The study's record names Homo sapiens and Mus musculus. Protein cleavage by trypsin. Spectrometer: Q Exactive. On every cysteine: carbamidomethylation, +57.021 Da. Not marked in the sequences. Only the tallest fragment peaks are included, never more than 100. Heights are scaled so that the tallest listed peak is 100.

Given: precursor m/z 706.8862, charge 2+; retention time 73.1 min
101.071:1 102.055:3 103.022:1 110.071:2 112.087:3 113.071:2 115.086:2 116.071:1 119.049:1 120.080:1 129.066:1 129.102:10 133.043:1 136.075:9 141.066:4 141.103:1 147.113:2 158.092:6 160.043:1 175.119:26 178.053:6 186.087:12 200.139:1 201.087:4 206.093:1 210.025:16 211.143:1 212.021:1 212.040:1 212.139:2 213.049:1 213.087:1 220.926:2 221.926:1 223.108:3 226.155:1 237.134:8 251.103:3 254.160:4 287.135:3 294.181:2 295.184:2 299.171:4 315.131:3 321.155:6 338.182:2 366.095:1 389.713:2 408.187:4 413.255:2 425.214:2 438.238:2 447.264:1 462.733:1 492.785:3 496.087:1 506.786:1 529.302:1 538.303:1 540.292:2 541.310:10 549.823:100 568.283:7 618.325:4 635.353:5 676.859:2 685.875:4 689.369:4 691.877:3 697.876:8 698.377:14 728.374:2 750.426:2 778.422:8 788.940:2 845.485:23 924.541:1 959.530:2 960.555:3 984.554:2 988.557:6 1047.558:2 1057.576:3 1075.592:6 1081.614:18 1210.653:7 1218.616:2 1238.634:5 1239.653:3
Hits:
* GGAEPRPLPLSYR (very strong)
Monoisotopic mass: 1411.7572 Da | Precursor error: +0.5 ppm | Intensity explained: 73% | Protein match: sn-1-specific diacylglycerol lipase ABHD11 (ABHD11, Q8NFV4) | Location: 37-49 | Precursor neutral mass: 1411.758 Da
Explained peaks:
  101.071 int. GA-CO
  102.055 imm(E)
  112.087 imm(R-NH3)
  129.066 int. GA
  136.075 imm(Y)
  158.092 a3+
  175.119 y1+
  186.087 b3+
  201.087 int. AE
  211.143 int. PL
  223.108 int. SY-CO
  251.103 int. SY
  254.160 int. PR
  287.135 a4+
  315.131 b4+
  321.155 y2-NH3+
  338.182 y2+
  389.713 b8++
  408.187 y3-NH3+
  425.214 y3+
  438.238 b9++
  492.785 y8-NH3++
  538.303 y4+
  540.292 a6+
  541.310 y9-NH3++
  549.823 y9++
  568.283 b6+
  618.325 y5-NH3+
  635.353 y5+
  697.876 prec-H2O++
  698.377 prec-NH3++
  750.426 a8+
  778.422 b8+
  845.485 y7+
  960.555 a10+
  984.554 y8-NH3+
  988.557 b10+
  1057.576 b11-H2O+
  1075.592 b11+
  1081.614 y9-NH3+
  1210.653 y10-NH3+